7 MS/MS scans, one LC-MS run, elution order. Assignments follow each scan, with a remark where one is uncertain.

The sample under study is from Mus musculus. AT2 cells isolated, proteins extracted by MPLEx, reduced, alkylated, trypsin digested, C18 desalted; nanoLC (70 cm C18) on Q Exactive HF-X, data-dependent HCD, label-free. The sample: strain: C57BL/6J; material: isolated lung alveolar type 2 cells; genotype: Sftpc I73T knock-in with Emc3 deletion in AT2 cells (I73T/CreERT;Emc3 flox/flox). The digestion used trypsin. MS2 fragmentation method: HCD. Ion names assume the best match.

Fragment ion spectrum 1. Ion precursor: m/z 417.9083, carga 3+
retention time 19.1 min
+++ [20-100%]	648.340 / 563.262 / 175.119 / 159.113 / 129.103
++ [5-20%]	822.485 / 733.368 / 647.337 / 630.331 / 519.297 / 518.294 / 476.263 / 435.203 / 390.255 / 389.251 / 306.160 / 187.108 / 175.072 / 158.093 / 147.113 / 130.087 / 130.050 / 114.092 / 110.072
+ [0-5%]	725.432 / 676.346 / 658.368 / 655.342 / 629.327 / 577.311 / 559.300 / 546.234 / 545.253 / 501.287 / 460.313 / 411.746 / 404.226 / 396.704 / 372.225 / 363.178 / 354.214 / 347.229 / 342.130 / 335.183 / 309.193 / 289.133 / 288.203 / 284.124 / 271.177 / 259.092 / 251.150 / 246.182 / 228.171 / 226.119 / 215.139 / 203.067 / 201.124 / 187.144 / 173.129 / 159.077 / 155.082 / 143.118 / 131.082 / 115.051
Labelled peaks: y1 = 147.113 | y2 = 246.182 | y3 = 347.229 | y4 = 460.313 | y7 = 725.432 | y8 = 822.485 | y8²⁺ = 411.746 | b2 = 203.067 | b7 = 655.342 | b8²⁺ = 396.704 | y1-H2O = 129.103 | y1-NH3 = 130.087 | y2-H2O = 228.171 | y7-H2O²⁺ = 354.214 | b3-H2O = 284.124 | a2 = 175.072 | immonium H = 110.072
Proposed peptide: DSVKPGAHLTVK (near certain, 99%)
Modified residues: none | Intensity explained: 27% | Backbone bonds with an ion: 8 of 11

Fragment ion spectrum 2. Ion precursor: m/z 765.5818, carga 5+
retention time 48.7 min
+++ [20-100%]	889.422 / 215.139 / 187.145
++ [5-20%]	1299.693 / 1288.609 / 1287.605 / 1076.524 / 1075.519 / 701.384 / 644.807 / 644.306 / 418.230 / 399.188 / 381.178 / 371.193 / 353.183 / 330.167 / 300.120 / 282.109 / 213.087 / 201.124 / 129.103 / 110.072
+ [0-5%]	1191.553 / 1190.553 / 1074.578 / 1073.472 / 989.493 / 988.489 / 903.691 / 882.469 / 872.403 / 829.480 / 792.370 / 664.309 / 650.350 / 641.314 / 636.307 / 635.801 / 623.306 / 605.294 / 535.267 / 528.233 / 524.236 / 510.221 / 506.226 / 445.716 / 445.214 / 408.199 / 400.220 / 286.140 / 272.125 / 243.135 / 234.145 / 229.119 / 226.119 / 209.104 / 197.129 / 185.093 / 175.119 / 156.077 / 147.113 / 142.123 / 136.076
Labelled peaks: y1 = 147.113 | y2 = 234.145 | y4 = 418.230 | y7 = 701.384 | y8 = 829.480 | y11 = 1074.578 | y13 = 1299.693 | y13²⁺ = 650.350 | b2 = 215.139 | b3 = 330.167 | y1-H2O = 129.103 | y4-H2O = 400.220 | b2-H2O = 197.129 | a2 = 187.145 | PSS internal = 272.125 | SPD-H2O internal = 282.109 | DLG internal = 286.140 | SPD internal = 300.120 | SVPS internal = 371.193 | immonium H = 110.072 | immonium Y = 136.076
Proposed peptide: TIDLGAAAHYTGDKASPDQNASTHTPQSSAKPSVPSSK at M+1 (toss-up, 55%) / something else (toss-up, 45%)

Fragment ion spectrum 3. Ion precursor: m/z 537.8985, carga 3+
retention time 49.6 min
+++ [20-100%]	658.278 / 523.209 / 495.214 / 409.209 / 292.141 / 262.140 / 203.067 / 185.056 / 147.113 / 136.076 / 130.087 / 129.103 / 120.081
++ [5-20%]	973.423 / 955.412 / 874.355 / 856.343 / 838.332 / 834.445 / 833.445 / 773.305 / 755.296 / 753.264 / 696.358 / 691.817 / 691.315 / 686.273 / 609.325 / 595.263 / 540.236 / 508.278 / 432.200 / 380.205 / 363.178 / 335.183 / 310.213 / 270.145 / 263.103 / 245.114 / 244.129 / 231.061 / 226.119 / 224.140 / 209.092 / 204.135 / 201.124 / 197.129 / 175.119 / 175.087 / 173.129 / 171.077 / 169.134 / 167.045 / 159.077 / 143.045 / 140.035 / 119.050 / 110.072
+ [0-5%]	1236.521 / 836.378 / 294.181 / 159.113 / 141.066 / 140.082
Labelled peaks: y1 = 147.113 | y2 = 262.140 | y3 = 409.209 | y4 = 508.278 | y5 = 609.325 | y6 = 696.358 | y11²⁺ = 691.315 | b2 = 231.061 | b6 = 753.264 | y1-H2O = 129.103 | y1-NH3 = 130.087 | y2-H2O = 244.129 | y2-NH3 = 245.114 | a2 = 203.067 | PH(cam)A internal = 363.178 | PH(cam)AC(cam) internal = 523.209 | PH(cam)AC(cam)Y internal = 686.273 | PH(cam)AC(cam)YS internal = 773.305 | immonium H = 110.072 | immonium F = 120.081 | immonium Y = 136.076 | y11²⁺+i = 691.817
Proposed peptide: DDPH(cam)AC(cam)YSTVFDK (likely, 70%) / something else (long shot, 30%)

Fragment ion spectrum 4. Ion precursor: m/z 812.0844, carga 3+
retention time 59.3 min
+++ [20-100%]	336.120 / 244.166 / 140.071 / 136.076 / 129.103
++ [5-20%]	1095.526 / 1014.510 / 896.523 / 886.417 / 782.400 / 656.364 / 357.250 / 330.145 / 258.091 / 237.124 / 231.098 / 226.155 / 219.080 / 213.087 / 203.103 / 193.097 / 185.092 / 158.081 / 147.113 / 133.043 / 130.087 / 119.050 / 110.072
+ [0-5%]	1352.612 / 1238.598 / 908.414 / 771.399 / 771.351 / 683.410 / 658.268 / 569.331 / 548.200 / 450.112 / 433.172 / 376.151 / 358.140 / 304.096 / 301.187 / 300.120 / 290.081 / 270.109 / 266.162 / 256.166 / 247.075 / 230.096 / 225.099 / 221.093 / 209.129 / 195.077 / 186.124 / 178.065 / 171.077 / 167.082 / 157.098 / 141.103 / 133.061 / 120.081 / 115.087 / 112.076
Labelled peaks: y1 = 147.113 | y6 = 782.400 | y9 = 1095.526 | y11 = 1352.612 | b2 = 157.098 | b3 = 256.166 | b6 = 683.410 | b8 = 896.523 | y1-NH3 = 130.087 | y2-H2O = 266.162 | a2 = 129.103 | immonium H = 110.072 | immonium C(cam) = 133.043
Proposed peptide: VGVIK(cam)EVNVSPC(cam)PTDPC(cam)QLHK (long shot, 35%) / VGVIKE(cam)VNVSPC(cam)PTDPC(cam)QLHK (long shot, 5%) / something else (toss-up, 60%)
Same sequence; the site is what is uncertain.

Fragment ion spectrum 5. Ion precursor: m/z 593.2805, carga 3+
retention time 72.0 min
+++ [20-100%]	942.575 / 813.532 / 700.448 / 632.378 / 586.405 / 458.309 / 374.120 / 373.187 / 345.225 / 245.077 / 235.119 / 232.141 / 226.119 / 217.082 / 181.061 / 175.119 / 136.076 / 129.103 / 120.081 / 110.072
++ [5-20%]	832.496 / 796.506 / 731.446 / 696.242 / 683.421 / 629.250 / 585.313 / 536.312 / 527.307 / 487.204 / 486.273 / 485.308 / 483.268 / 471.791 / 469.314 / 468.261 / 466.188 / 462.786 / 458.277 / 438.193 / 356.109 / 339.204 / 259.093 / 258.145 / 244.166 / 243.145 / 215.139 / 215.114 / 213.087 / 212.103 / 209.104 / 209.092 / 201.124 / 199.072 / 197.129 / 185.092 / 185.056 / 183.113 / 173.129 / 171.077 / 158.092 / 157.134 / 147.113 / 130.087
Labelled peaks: y1 = 147.113 | y4 = 485.308 | y5 = 632.378 | y6 = 731.446 | y7 = 832.496 | b6 = 696.242 | y1-H2O = 129.103 | y1-NH3 = 130.087 | immonium H = 110.072 | immonium F = 120.081 | immonium Y = 136.076
Proposed peptide: DDPHAC(cam)YSTVFD(-h2o)KLK (long shot, 35%) / something else (likely, 65%)

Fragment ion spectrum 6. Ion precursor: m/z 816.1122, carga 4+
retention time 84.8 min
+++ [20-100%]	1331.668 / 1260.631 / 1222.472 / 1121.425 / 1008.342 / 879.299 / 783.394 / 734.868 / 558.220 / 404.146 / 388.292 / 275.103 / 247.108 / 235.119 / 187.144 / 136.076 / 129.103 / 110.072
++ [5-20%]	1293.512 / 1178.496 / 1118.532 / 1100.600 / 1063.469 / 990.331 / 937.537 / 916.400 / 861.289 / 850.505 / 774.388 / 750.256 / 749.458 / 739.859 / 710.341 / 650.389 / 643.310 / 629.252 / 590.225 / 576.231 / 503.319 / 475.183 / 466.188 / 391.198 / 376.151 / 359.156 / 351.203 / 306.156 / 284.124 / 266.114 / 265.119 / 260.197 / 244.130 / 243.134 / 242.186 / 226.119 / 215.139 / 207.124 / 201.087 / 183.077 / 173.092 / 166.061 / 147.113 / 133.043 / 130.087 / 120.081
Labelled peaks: y1 = 147.113 | y2 = 260.197 | y3 = 388.292 | y4 = 503.319 | y5 = 650.389 | y6 = 749.458 | y7 = 850.505 | y8 = 937.537 | y9 = 1100.600 | y10 = 1260.631 | y11 = 1331.668 | y12²⁺ = 734.868 | y13²⁺ = 783.394 | b5 = 576.231 | y1-H2O = 129.103 | y1-NH3 = 130.087 | y2-H2O = 242.186 | y13-H2O²⁺ = 774.388 | b2-H2O = 275.103 | b3-H2O = 404.146 | b4-H2O = 475.183 | b5-H2O = 558.220 | a2 = 265.119 | EA-CO internal = 173.092 | EA-H2O internal = 183.077 | EA internal = 201.087 | PH-CO internal = 207.124 | LE-CO internal = 215.139 | PH internal = 235.119 | LE internal = 243.134 | KD internal = 244.130 | EAT(-h2o)-H2O internal = 266.114 | EAT(-h2o) internal = 284.124 | PHA internal = 306.156 | KDD internal = 359.156 | FDK internal = 391.198 | PHAC(cam) internal = 466.188 | PHAC(cam)Y internal = 629.252 | immonium H = 110.072 | immonium F = 120.081 | immonium C(cam) = 133.043 | immonium Y = 136.076
Proposed peptide: EYEAT(-h2o)LEEC(cam)C(cam)AKDDPHAC(cam)YSTVFDKLK (toss-up, 50%) / EYE(-h2o)ATLEEC(cam)C(cam)AKDDPHAC(cam)YSTVFDKLK (long shot, 15%) / E(-h2o)YEATLEEC(cam)C(cam)AKDDPHAC(cam)YSTVFDKLK (long shot, 10%) / something else (long shot, 25%)
Same sequence; the site is what is uncertain.

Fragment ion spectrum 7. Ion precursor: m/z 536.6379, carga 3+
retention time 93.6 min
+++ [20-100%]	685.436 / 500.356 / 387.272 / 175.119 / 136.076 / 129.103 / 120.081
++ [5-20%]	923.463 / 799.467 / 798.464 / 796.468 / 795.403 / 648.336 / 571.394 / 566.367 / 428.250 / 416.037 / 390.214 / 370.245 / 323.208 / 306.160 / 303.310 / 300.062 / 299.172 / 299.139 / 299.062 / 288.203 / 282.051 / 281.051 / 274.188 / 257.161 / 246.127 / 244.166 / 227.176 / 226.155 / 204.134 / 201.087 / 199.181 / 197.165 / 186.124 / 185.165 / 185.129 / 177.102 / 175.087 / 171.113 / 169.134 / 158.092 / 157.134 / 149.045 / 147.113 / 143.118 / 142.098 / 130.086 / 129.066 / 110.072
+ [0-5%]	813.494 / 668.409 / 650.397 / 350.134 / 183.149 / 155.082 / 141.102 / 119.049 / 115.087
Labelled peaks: y1 = 175.119 | y2 = 274.188 | y3 = 387.272 | y4 = 500.356 | y5 = 571.394 | y6 = 685.436 | y7 = 813.494 | b4 = 428.250 | b6 = 648.336 | b7 = 795.403 | b8 = 923.463 | y1-NH3 = 158.092 | y2-NH3 = 257.161 | y3-NH3 = 370.245 | y6-NH3 = 668.409 | y7-NH3 = 796.468 | b3-H2O²⁺ = 141.102 | LG-CO internal = 143.118 | AI-CO internal = 157.134 | LG internal = 171.113 | AI internal = 185.129 | IL-CO internal = 199.181 | IL internal = 227.176 | NAI internal = 299.172 | GEY internal = 350.134 | immonium F = 120.081 | immonium Y = 136.076
Proposed peptide: KLGEYGFQNAILVR (toss-up, 50%) / KLGEYGFQNALIVR (toss-up, 50%)
Mass alone cannot separate the I and L versions.